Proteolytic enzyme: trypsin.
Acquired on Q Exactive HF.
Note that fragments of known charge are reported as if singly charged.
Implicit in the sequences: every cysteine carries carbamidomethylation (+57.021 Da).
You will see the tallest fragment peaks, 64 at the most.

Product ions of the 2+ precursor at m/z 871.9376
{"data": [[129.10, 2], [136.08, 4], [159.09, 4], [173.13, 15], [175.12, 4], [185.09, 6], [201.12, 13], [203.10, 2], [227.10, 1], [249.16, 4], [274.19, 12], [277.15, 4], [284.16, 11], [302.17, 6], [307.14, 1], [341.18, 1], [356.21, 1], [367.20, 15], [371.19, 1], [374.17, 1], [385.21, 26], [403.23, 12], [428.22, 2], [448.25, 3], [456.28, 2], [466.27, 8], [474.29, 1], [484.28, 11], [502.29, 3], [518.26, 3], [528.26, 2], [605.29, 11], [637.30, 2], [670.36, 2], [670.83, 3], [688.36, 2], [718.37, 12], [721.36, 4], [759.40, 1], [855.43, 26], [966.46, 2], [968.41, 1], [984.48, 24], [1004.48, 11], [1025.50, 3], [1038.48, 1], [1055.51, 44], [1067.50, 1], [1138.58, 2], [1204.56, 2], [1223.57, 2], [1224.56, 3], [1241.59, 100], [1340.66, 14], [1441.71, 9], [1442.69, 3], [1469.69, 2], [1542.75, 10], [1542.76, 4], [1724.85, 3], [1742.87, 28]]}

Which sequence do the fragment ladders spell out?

The neutral mass of the precursor (m/z 871.9376, 2+) is 1741.861 Da.

The y ladder begins at 19.018 (water plus a proton) and is read from the C-terminus:
y1 175.12: +156.10 = R
y2 274.19: +99.07 = V
y3 403.23: +129.04 = E
y4 518.26: +115.03 = D
y5 605.29: +87.03 = S
y6 718.37: +113.08 = L/I
y7 855.43: +137.06 = H
y8 984.48: +129.05 = E
y9 1055.51: +71.03 = A
y10 1241.59: +186.08 = W
y12 1441.71: +200.12 = a gap consistent with L/I + S, or T + V
y13 1542.75: +101.04 = T
Step from the last y ion to MH+: 200.12 = a gap consistent with L/I + S, or T + V

The b ions, taken from the N-terminus, build up from a proton (1.007):
b2 201.12: +200.11 = a gap consistent with L/I + S, or T + V
b3 302.17: +101.05 = T
b5 502.29: +200.12 = a gap consistent with L/I + S, or T + V
b6 688.36: +186.07 = W
b7 759.40: +71.04 = A
b9 1025.50: +266.10 = a gap consistent with E + H
b10 1138.58: +113.08 = L/I
b ion 1469.69: +331.11 = a stretch that the mass alone does not identify
Going from the last b ion to the whole peptide (MH+ minus water): 255.17 = a gap consistent with R + V

These steps get as far as [200.11 Da]T[200.12 Da]WAEHLSDEVR, leaving the gaps open. Leu and Ile weigh the same, so both are written L.

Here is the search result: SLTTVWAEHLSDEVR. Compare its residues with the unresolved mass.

200.11 Da is SL, whose residues add up to 200.116.
200.12 Da is TV, whose residues add up to 200.116.
Calculated mass 1741.864 Da; observed 1741.861 Da.

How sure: 0.99
Peak annotations: W immonium 159.09, a2 173.13, y1 175.12, internal TT-H2O 185.09, b2 201.12, internal TT 203.10, y2 274.19, b3-H2O 284.16, b3 302.17, b4-H2O 385.21, y3 403.23, y7++ 428.22, a5 474.29, b5-H2O 484.28, b5 502.29, y4 518.26, y9++ 528.26, y5 605.29, b6-H2O 670.36, b12++ 670.83, b6 688.36, y6 718.37, y12++ 721.36, b7 759.40, y7 855.43, y8-H2O 966.46, y8 984.48, b9 1025.50, y9-NH3 1038.48, y9 1055.51, b10 1138.58, y10-H2O 1223.57, y10-NH3 1224.56, y10 1241.59, b12 1340.66, y12 1441.71, b13 1469.69, y13 1542.75, parent 1742.87